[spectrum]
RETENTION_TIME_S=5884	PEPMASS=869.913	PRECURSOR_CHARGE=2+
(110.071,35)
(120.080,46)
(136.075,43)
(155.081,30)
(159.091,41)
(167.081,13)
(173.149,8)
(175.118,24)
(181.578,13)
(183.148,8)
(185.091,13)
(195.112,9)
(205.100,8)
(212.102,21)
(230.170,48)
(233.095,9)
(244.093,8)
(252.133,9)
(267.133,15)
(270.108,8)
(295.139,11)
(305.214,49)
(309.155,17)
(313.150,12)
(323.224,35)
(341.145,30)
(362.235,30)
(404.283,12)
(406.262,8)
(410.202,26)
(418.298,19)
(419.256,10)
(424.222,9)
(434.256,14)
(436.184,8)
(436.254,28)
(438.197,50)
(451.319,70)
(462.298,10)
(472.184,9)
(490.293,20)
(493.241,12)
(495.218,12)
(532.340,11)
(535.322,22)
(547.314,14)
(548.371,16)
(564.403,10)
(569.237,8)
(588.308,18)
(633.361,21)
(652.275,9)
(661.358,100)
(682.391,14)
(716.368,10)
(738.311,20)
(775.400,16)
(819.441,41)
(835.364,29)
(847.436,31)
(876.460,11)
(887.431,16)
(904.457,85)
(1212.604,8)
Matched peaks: 661.358 b4, 904.457 b6, 438.197 internal PPGGE, 305.214 whole tag, 120.080 imm. F, 819.441 a5, 159.091 imm. W, 847.436 b5, 341.145 internal PGGE, 362.235 b1, 835.364 y8, 633.361 a4, 212.102 internal PGG, 490.293 b2, 738.311 y7, 309.155 internal GPPG, 887.431 b6-NH3, 267.133 y2, 547.314 b3, 876.460 a6, 462.298 a2, 472.184 internal PGGEM, 252.133 internal GPP, 1212.604 b10, 244.093 internal GGE, 569.237 internal PPGGEM
Hits: {"[TMTpro]-GQGNWGPPGGEMTF": "99%"}
Modified residues: a TMTpro tag on the N-terminus
Calculated mass: 1737.8105 Da
Share of listed intensity explained: 52%
Bond coverage: 9 of 13
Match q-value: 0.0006
Precursor neutral mass: 1737.811 Da
Peptide ends: one end was not made by the enzyme
Residues the ladder does not order: P8-G10, E11-M12, T13-F14

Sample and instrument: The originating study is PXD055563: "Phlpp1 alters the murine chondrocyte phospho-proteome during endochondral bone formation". Sample from Mus musculus. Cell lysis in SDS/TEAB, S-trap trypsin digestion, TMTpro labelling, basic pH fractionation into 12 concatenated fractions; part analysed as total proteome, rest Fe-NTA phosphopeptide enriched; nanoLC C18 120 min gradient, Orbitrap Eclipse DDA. The peptides result from digestion with trypsin.